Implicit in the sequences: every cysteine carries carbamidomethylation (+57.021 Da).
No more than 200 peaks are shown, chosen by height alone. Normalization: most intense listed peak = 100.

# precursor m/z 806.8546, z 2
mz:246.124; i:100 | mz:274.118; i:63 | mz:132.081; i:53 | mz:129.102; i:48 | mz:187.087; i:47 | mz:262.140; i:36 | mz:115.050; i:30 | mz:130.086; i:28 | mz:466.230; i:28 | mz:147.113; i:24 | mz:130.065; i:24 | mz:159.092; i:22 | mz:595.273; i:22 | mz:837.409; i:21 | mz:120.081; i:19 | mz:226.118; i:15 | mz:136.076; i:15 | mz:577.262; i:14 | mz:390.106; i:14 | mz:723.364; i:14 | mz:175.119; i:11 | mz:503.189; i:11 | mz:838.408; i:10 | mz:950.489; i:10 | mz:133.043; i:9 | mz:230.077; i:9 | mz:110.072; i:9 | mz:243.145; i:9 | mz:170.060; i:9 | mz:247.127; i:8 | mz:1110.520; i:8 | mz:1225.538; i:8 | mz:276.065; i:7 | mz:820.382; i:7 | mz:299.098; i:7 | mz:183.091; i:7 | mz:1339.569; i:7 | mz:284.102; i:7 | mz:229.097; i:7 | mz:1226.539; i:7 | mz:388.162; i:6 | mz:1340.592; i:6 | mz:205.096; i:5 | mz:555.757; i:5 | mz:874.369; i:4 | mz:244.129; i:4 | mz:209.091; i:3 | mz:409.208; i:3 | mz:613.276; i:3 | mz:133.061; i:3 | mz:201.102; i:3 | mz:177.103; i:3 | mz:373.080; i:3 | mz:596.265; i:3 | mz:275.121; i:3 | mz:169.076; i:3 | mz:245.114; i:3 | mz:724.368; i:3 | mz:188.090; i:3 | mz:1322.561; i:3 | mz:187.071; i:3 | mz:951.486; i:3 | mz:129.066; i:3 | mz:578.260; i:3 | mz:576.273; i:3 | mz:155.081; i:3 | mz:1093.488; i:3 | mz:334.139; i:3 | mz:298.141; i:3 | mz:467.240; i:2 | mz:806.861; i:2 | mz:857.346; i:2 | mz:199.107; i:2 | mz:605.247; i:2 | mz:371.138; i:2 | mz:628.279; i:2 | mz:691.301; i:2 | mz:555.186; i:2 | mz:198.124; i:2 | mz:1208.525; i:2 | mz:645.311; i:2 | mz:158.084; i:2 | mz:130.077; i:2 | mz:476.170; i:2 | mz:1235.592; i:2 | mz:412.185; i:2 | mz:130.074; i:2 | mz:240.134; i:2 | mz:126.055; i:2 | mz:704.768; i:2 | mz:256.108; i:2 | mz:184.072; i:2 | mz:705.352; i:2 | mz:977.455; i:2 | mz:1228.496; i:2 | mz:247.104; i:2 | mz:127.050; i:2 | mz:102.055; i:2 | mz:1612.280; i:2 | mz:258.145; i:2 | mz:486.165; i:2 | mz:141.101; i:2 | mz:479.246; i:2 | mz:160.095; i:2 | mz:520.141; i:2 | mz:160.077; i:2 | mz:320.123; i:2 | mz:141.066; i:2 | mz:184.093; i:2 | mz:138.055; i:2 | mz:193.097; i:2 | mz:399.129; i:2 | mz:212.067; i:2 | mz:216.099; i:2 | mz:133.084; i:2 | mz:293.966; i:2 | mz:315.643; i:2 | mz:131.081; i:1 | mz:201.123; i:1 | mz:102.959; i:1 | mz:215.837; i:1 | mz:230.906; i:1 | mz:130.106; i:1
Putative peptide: SWNDCLNKEGFDK [98%]
Calculated monoisotopic mass: 1611.6988 Da
Cleavages seen: 11 of 12
Species: Homo sapiens
Measured neutral mass: 1611.695 Da
Annotation: 102.06 (imm(E)) | 120.08 (imm(F)) | 129.10 (y_1-H2O) | 130.09 (y_1-NH3) | 133.04 (imm(C(cam))) | 147.11 (y_1) | 159.09 (imm(W)) | 160.10 (imm(W) iso1) | 177.10 (int(GF-CO)) | 187.07 (int(EG)) | 205.10 (int(GF)) | 230.08 (int(ND)) | 240.13 (int(KE-H2O)) | 243.15 (int(NK)) | 244.13 (y_2-H2O) | 245.11 (y_2-NH3) | 246.12 (a_2) | 247.13 (a_2 iso1) | 256.11 (b_2-H2O) | 258.15 (int(KE)) | 262.14 (y_2) | 274.12 (b_2) | 275.12 (b_2 iso1) | 276.07 (int(DC)) | 320.12 (int(GFD)) | 334.14 (int(EGF)) | 371.14 (b_3-NH3) | 388.16 (b_3) | 390.11 (int(NDC)) | 409.21 (y_3) | 466.23 (y_4) | 467.24 (y_8-NH3++) | 486.17 (b_4-NH3) | 503.19 (b_4) | 555.76 (y_9++) | 577.26 (y_5-H2O) | 578.26 (y_5-H2O iso1) | 595.27 (y_5) | 613.28 (y_10++) | 705.35 (y_6-H2O) | 723.36 (y_6) | 724.37 (y_6 iso1) | 806.86 (parent++) | 820.38 (y_7-NH3) | 837.41 (y_7) | 838.41 (y_7 iso1) | 950.49 (y_8) | 951.49 (y_8 iso1) | 1093.49 (y_9-NH3) | 1110.52 (y_9) | 1208.53 (y_10-NH3) | 1225.54 (y_10) | 1226.54 (y_10 iso1) | 1322.56 (y_11-NH3)

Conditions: The sample analysed here came from Homo sapiens. Recorded for this sample: material: fibroblast cells; treatment: interleukin 1-beta; extract: nuclear protein fraction; method: data-dependent LC-MS/MS, Q Exactive, label-free. Digested with trypsin. Note that fragmentation was by HCD.